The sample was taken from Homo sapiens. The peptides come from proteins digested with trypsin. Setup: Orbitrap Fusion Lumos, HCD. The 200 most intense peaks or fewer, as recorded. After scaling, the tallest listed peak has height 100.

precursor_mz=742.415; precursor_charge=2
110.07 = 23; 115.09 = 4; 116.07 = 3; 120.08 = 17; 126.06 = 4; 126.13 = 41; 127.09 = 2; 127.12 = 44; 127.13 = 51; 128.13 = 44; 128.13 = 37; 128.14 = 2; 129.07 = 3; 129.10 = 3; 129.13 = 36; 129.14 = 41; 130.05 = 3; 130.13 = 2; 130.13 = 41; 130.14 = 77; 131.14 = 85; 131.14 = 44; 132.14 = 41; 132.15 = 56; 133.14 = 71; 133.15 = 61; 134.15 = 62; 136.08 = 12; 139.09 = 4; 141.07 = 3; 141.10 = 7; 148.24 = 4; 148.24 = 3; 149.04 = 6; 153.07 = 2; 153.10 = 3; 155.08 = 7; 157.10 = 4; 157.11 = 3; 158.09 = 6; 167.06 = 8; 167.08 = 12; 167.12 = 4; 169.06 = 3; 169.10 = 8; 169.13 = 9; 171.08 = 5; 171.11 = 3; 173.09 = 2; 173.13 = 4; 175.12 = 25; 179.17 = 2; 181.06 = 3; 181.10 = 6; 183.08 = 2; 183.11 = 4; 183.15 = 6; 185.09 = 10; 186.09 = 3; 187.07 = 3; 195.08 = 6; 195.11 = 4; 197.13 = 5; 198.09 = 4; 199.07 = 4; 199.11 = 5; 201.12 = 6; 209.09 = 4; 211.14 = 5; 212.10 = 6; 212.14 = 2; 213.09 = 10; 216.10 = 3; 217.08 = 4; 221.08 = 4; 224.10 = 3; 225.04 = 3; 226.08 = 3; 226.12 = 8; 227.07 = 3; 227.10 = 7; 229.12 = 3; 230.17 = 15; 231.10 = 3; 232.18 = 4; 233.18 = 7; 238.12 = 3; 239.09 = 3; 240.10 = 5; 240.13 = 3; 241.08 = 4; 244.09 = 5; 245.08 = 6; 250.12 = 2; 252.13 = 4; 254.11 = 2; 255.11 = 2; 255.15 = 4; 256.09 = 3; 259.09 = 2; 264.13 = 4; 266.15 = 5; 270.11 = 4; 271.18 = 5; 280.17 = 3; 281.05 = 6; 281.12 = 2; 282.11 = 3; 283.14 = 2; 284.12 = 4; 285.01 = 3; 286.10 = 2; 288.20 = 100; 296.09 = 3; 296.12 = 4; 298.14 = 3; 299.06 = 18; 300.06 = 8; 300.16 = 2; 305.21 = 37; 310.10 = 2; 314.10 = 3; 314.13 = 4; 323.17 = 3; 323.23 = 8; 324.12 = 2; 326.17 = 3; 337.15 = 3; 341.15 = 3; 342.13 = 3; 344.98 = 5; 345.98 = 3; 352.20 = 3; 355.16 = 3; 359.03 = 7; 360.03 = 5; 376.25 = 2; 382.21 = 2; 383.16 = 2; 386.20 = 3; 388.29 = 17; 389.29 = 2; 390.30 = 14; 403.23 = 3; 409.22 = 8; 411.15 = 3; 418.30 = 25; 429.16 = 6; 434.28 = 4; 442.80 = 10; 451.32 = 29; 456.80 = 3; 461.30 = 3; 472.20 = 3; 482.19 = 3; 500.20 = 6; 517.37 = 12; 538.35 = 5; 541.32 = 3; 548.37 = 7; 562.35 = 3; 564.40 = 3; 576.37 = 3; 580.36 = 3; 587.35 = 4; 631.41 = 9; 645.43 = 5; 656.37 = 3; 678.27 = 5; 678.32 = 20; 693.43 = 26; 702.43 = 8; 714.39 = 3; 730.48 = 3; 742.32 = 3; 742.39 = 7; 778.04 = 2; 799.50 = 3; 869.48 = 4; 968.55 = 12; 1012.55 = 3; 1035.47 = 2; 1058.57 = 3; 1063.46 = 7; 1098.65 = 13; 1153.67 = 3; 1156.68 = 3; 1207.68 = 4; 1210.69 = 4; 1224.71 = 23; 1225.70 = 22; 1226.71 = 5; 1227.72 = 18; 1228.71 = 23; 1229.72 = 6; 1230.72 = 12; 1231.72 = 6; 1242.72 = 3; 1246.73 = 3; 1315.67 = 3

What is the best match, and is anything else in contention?
[+304.2071]-IVNVS[+79.9663]LADLR
Estimated probability: 99%

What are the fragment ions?
126.13 (tag reporter); 127.12 (tag reporter); 127.13 (tag reporter); 128.13 (tag reporter); 128.13 (tag reporter); 128.14 (tag reporter); 129.13 (tag reporter); 129.14 (tag reporter); 130.13 (tag reporter); 130.13 (tag reporter); 130.14 (tag reporter); 131.14 (tag reporter); 131.14 (tag reporter); 132.14 (tag reporter); 132.15 (tag reporter); 133.14 (tag reporter); 133.15 (tag reporter); 134.15 (tag reporter); 157.11 (y1-18); 158.09 (y1-17); 175.12 (y1); 271.18 (y2-17); 288.20 (y2); 300.16 (int LAD); 305.21 (cleaved tag); 386.20 (y3-17); 390.30 (a1); 403.23 (y3); 418.30 (b1); 517.37 (b2); 587.35 (y5); 631.41 (b3); 656.37 (y6-98); 693.43 (precursor-98^2+); 730.48 (b4); 799.50 (b5-98); 869.48 (y8-98); 968.55 (y9-98); 1098.65 (b8-98)

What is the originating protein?
Pleckstrin homology domain-containing family A member 5 (PLEKHA5, Q9HAU0), residues 378 to 387.

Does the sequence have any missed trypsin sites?
There are none.

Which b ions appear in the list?
b1, b2, b3 and b4.

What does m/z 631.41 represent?
You are looking at b3 at m/z 631.41, which corresponds to the first 3 residues (IVN), charge 1+.